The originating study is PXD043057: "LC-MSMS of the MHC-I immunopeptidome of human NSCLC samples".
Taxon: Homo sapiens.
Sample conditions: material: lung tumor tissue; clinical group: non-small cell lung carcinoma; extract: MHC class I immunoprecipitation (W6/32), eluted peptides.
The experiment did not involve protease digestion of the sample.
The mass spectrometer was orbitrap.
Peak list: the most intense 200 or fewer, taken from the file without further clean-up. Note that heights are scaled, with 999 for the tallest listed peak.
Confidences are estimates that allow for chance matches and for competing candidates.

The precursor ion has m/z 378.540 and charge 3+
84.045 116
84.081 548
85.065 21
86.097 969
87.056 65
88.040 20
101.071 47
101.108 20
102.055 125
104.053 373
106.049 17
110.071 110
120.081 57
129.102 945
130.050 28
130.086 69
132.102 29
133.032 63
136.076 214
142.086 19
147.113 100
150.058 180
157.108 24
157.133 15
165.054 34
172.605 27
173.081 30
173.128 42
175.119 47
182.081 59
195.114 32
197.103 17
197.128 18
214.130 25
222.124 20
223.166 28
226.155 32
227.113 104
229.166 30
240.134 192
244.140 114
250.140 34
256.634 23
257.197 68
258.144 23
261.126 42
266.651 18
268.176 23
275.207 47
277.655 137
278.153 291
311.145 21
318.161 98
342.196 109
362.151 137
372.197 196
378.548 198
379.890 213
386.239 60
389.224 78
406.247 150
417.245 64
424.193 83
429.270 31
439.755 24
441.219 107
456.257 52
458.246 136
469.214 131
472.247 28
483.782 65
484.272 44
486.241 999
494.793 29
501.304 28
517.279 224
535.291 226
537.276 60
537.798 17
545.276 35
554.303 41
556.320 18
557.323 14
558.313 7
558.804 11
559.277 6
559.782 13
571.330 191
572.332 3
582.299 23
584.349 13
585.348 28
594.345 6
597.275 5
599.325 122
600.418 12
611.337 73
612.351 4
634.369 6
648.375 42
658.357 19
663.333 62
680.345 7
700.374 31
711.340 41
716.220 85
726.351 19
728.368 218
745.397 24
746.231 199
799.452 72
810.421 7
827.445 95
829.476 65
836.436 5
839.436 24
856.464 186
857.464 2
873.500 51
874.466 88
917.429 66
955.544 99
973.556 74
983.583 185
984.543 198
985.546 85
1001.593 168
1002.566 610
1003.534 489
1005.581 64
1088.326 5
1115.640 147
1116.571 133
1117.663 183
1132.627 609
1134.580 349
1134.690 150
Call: SRQNIEKKM (almost certain, 99%)
Chemical formula: C46H84N16O15S
Share of listed intensity explained: 41%
Bond coverage: 7 of 8
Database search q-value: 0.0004
Organism: Homo sapiens
Annotation: 486.241 -> b4 | 86.097 -> imm L/I | 84.081 -> imm K-NH3 | 104.053 -> imm M | 278.153 -> y2 | 535.291 -> y4 | 517.279 -> y4-H2O | 728.368 -> b6 | 372.197 -> b3 | 571.330 -> a5 | 856.464 -> b7 | 150.058 -> y1 | 406.247 -> y3 | 458.246 -> a4 | 469.214 -> b4-NH3 | 102.055 -> imm E | 599.325 -> b5 | 84.045 -> imm E-H2O | 244.140 -> b2 | 227.113 -> b2-NH3 | 389.224 -> y3-NH3 | 87.056 -> imm N | 386.239 -> internal-EKK | 101.071 -> imm Q | 484.272 -> b8-NH3++ | 261.126 -> y2-NH3 | 648.375 -> y5 | 711.340 -> b6-NH3 | 195.114 -> y3-NH3++ | 700.374 -> a6 | 839.436 -> b7-NH3 | 745.397 -> y6-NH3 | 582.299 -> b5-NH3 | 101.108 -> imm K | 572.332 -> a5 M+1 | 857.464 -> b7 M+1